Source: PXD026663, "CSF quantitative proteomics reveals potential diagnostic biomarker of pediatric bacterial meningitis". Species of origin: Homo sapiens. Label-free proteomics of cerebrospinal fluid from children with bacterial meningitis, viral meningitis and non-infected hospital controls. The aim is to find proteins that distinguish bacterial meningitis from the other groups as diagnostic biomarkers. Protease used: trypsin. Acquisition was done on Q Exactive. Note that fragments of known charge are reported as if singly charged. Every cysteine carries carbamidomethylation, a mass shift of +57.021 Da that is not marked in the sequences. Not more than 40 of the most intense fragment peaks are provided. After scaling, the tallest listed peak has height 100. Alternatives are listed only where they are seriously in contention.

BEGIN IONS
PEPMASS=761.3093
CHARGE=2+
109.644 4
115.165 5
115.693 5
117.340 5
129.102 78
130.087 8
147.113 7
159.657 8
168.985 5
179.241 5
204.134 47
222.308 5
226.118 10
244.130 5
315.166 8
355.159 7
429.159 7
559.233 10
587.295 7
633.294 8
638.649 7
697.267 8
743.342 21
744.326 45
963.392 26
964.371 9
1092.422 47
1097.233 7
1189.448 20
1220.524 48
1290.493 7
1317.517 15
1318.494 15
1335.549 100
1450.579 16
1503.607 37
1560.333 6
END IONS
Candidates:
1) ADDKETCFAEEGK and a sodium ion in place of a proton (+21.982 Da), position not fixed by the fragments, probability 90%
Measured neutral mass: 1520.604 Da
Ions assigned:
129.102 y1-H2O
130.087 y1-NH3
147.113 y1
204.134 y2
244.130 int DK
355.159 y3
559.233 b5
963.392 y8
1092.422 y9
1220.524 y10
1290.493 a11
1318.494 b11
1335.549 y11
1450.579 y12